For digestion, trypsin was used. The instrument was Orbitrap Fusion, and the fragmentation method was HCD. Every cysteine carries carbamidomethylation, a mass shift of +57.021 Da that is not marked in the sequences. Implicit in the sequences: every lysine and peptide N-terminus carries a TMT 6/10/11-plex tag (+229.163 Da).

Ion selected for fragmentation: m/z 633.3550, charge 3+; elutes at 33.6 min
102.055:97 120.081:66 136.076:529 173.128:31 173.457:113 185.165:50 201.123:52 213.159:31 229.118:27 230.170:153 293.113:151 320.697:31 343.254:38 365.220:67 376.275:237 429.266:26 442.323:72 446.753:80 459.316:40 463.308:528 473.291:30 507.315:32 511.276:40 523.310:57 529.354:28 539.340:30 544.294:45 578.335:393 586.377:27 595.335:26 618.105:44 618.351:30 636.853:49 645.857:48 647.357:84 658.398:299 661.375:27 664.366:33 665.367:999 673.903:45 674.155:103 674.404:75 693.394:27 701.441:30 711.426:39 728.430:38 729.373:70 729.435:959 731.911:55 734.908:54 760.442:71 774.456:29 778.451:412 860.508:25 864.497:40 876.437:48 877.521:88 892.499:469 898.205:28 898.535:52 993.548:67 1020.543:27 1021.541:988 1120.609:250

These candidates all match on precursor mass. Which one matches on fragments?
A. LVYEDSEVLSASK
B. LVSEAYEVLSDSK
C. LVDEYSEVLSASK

The answer is LVSEAYEVLSDSK, option B. Matched fragment ions of the b and y series: 4 for A, 14 for B and 4 for C.

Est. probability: 99%
Peaks accounted for: 102.06 (imm. E), 136.08 (imm. Y), 173.13 (int(LS-CO)), 185.17 (int(VL-CO)), 201.12 (int(LS)), 213.16 (int(VL)), 229.12 (int(EV)), 230.17 (tag ion), 293.11 (int(YE)), 343.25 (b1), 376.28 (y1), 442.32 (b2), 463.31 (y2), 529.35 (b3), 578.34 (y3), 647.36 (y4-H2O), 658.40 (b4), 665.37 (y4), 701.44 (a5), 711.43 (b5-H2O), 729.44 (b5), 760.44 (y5-H2O), 778.45 (y5), 864.50 (a6), 877.52 (y6), 892.50 (b6), 993.55 (a7), 1021.54 (b7), 1120.61 (b8)